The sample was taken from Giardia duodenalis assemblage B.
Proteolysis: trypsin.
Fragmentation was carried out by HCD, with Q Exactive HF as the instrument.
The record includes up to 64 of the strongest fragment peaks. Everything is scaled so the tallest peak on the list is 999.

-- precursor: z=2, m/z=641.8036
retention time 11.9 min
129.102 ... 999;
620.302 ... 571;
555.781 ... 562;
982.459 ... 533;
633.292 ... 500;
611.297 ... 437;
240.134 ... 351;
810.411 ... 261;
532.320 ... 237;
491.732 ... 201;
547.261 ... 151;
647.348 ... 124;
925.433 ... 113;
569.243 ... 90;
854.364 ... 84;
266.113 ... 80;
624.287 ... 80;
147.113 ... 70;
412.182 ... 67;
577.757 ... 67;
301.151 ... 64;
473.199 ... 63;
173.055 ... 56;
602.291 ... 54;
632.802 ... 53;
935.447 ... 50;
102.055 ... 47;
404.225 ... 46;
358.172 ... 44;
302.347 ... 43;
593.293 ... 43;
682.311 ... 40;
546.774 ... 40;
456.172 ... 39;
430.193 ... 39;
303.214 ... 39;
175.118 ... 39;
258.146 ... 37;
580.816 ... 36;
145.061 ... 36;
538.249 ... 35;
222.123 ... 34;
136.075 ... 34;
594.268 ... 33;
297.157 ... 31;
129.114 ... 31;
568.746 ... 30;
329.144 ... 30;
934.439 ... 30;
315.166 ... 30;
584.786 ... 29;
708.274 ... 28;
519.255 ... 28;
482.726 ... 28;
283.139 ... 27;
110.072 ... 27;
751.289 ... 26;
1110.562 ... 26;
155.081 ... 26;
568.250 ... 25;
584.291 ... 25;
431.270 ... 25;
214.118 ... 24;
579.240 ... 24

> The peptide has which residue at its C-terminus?
K, that is, lysine.

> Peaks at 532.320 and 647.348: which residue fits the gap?
Taking the difference yields 115.028, in agreement with aspartate (D), residue mass 115.027.

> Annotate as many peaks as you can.
  147.113 y1
  303.214 y2
  431.270 y3
  532.320 y4
  647.348 y5
  810.411 y6
  925.433 y7
  982.459 y8
  491.732 y8²⁺
  1110.562 y9
  555.781 y9²⁺
  173.055 b1
  301.151 b2
  358.172 b3
  473.199 b4
  751.289 b6
  129.102 y1-H2O
  482.726 y8-H2O²⁺
  546.774 y9-H2O²⁺
  283.139 b2-H2O
  456.172 b4-NH3
  145.061 a1
  632.802 p-H2O²⁺
  633.292 p-NH3²⁺
  102.055 imm(E)
  129.114 imm(R)
  136.075 imm(Y)

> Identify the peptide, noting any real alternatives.
* (carb)-EKGDYDTQRK, probability 85%

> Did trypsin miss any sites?
Missed sites: 2, after K2 and R9.

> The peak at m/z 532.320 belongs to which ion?
At m/z 532.320 the ion is y4, which denotes the last 4 residues (TQRK), charge 1+.